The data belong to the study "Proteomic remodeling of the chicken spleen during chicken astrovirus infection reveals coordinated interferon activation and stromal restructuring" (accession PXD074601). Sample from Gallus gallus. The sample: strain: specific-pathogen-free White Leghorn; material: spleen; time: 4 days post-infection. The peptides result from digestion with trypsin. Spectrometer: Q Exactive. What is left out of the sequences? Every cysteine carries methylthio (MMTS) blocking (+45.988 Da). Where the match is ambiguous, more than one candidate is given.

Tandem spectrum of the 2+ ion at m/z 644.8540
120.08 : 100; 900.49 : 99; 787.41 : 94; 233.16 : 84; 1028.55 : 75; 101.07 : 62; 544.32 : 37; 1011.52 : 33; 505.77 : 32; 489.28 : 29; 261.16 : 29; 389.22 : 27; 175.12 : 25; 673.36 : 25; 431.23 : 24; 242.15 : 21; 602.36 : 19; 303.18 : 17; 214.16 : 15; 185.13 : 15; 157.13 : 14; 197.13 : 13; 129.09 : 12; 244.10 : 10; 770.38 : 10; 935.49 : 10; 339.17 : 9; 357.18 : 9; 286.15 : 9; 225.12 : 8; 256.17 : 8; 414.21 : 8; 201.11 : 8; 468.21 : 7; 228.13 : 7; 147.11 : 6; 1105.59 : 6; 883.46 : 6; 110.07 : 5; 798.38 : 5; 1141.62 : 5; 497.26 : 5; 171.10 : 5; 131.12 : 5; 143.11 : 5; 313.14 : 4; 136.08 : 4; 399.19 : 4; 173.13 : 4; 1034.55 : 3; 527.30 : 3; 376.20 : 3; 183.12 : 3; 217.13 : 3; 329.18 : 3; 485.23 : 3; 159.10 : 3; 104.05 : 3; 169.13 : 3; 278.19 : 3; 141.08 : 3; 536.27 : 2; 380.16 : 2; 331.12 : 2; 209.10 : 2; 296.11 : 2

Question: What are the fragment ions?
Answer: 101.07 -> immonium Q; 120.08 -> immonium F; 175.12 -> y1; 214.16 -> internal LQ-CO; 228.13 -> internal LN; 233.16 -> a2; 242.15 -> internal LQ; 261.16 -> b2; 286.15 -> y2-NH3; 303.18 -> y2; 339.17 -> internal LNE-H2O; 357.18 -> internal LNE; 389.22 -> b3; 414.21 -> y3-NH3; 485.23 -> internal QLNE; 505.77 -> y8-H2O^2+; 527.30 -> y4-NH3; 544.32 -> y4; 673.36 -> y5; 770.38 -> y6-NH3; 787.41 -> y6; 883.46 -> y7-NH3; 900.49 -> y7; 1011.52 -> y8-NH3; 1028.55 -> y8; 1141.62 -> y9

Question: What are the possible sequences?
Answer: FLQLNELQQR
Confidence: confident

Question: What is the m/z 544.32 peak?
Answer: m/z 544.32 is due to y4, that is, the last 4 residues (LQQR), charge 1+.

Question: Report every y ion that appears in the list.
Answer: y1, y2, y4, y5, y6, y7, y8 and y9.

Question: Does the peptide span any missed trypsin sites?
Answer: None were missed.

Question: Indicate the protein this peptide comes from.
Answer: Glutathione peroxidase (I6LLZ9), residues 3 to 12 (other genes whose proteins hold it: 1).